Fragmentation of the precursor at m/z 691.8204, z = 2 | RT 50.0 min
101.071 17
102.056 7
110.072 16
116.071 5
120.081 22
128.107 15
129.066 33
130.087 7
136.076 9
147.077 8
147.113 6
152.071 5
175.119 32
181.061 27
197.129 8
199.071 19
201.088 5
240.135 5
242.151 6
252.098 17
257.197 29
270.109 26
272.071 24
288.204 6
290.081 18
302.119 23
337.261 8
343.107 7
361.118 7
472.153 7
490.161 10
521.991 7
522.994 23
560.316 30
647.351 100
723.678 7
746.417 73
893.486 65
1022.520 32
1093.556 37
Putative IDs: {"[Acetyl]-SC[Carbamidomethyl]AEFVSGSQLR": 0.80}
Fragment matches:
101.071 17 Q immonium
102.056 7 a1
110.072 16 ?
116.071 5 ?
120.081 22 F immonium
128.107 15 ?
129.066 33 ?
130.087 7 ?
136.076 9 ?
147.077 8 ?
147.113 6 ?
152.071 5 ?
175.119 32 y1
181.061 27 ?
197.129 8 ?
199.071 19 ?
201.088 5 int. AE
240.135 5 ?
242.151 6 int. QL
252.098 17 ?
257.197 29 ?
270.109 26 ?
272.071 24 b2-H2O
288.204 6 y2
290.081 18 b2
302.119 23 ?
337.261 8 ?
343.107 7 b3-H2O
361.118 7 b3
472.153 7 b4-H2O
490.161 10 b4
521.991 7 ?
522.994 23 ?
560.316 30 y5
647.351 100 y6
723.678 7 ?
746.417 73 y7
893.486 65 y8
1022.520 32 y9
1093.556 37 y10

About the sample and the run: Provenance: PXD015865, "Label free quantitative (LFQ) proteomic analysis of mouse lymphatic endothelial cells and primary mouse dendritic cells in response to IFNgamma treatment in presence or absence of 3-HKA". Derived from Mus musculus. Protease for the digest: trypsin. The data come from Q Exactive.